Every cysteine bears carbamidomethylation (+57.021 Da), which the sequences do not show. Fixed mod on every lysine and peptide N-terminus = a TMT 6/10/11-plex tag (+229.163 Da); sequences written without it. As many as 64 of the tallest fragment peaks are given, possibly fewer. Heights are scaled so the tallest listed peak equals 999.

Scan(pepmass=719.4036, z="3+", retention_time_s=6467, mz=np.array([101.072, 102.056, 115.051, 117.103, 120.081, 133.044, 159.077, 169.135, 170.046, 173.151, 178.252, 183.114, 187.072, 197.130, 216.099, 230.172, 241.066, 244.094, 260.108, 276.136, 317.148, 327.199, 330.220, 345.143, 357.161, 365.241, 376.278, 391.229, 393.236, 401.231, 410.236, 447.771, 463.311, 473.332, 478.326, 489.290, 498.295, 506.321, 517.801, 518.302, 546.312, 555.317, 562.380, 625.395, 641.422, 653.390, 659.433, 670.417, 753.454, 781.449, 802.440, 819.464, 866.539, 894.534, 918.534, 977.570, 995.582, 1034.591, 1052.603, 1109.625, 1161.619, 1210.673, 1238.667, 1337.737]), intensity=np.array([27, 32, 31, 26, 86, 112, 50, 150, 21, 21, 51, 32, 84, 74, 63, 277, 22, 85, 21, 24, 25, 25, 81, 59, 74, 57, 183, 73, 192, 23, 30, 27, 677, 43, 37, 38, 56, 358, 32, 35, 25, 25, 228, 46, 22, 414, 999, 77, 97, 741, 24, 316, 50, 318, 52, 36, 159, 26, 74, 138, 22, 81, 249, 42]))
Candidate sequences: {"YLFQLTGGEVCPVSK": "99%"}
Modifications: only the fixed ones
Theoretical neutral mass: 2155.1753 Da
Share of listed intensity explained: 91%
Bond coverage: 14 of 14
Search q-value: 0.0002
Ion assignments:
101.072: imm. Q
102.056: imm. E
115.051: internal GG
120.081: imm. F
133.044: imm. C(cam)
159.077: internal TG
169.135: internal PV-CO
187.072: internal GE
197.130: internal PV
216.099: internal TGG
230.172: tag ion
244.094: internal GGE
260.108: internal VC
276.136: internal FQ
330.220: y4²⁺
345.143: internal TGGE
357.161: internal VCP
365.241: a1
376.278: y1
393.236: b1
401.231: y5-H2O²⁺
410.236: y5²⁺
463.311: y2
478.326: a2
506.321: b2
562.380: y3
625.395: a3
641.422: y4-H2O
653.390: b3
659.433: y4
753.454: a4
781.449: b4
802.440: y5-NH3
819.464: y5
866.539: a5
894.534: b5
918.534: y6
977.570: b6-H2O
995.582: b6
1034.591: b7-H2O
1052.603: b7
1109.625: b8
1161.619: y9
1210.673: a9
1238.667: b9
1337.737: b10

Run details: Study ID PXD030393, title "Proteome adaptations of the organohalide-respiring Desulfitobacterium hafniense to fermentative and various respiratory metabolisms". In terms of species, the sample is from Desulfitobacterium hafniense DCB-2. Recorded for this sample: strain: DCB-2; material: cells; extract: OFF-Gel peptide fraction; fraction: 07. The sample was digested using trypsin. Acquisition details: instrument Orbitrap Fusion Lumos, fragmentation HCD.